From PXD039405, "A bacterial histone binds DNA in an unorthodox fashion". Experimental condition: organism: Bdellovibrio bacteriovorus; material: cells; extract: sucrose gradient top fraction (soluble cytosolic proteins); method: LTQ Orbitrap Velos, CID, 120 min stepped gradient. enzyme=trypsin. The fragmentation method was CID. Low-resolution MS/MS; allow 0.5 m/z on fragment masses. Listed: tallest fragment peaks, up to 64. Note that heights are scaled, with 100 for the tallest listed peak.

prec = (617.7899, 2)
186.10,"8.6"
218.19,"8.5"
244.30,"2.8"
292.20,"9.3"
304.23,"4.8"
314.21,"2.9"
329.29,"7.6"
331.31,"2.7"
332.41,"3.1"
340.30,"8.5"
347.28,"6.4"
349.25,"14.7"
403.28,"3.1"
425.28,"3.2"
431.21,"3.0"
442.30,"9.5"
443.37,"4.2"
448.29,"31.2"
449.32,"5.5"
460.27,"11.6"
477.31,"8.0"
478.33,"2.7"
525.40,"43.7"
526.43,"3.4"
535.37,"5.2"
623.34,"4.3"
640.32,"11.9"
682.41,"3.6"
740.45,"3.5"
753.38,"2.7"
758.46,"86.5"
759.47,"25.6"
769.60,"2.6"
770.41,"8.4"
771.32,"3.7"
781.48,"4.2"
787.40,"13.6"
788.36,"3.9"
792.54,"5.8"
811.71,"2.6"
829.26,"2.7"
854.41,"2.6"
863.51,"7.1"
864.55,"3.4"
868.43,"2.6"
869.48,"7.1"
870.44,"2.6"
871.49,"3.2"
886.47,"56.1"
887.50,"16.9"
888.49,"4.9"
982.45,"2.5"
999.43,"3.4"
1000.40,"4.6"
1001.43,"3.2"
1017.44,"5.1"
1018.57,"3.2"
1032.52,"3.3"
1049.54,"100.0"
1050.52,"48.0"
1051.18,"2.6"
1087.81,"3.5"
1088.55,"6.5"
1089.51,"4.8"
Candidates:
1. GQYQYFTEAK (confident)
Elemental formula: C57H79N13O18; Theoretical neutral mass: 1233.5666 Da; Precursor mass error: -1.1 ppm; Cleavages seen: 8 of 9; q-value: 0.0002; Protein match: ADP-L-glycero-D-manno-heptose-6-epimerase (hldD, A0A1Z3N4J7); Protein positions: 278-287; Taxon: Bdellovibrio bacteriovorus; Measured neutral mass: 1233.565 Da
Peak annotations: 218.19 (y2) | 347.28 (y3) | 448.29 (y4) | 758.46 (y6) | 886.47 (y7) | 1049.54 (y8) | 525.40 (y8++) | 186.10 (b2) | 349.25 (b3) | 477.31 (b4) | 640.32 (b5) | 787.40 (b6) | 888.49 (b7) | 1017.44 (b8) | 1088.55 (b9) | 329.29 (y3-H2O) | 431.21 (y4-NH3) | 740.45 (y6-H2O) | 868.43 (y7-H2O) | 869.48 (y7-NH3) | 1032.52 (y8-NH3) | 331.31 (b3-H2O) | 460.27 (b4-NH3) | 623.34 (b5-NH3) | 770.41 (b6-NH3) | 871.49 (b7-NH3) | 999.43 (b8-H2O) | 1000.40 (b8-NH3) | 478.33 (b4 isotope) | 759.47 (y6 isotope) | 771.32 (b6-NH3 isotope) | 788.36 (b6 isotope) | 887.50 (y7 isotope) | 1001.43 (b8-NH3 isotope) | 1018.57 (b8 isotope) | 1050.52 (y8 isotope) | 1089.51 (b9 isotope)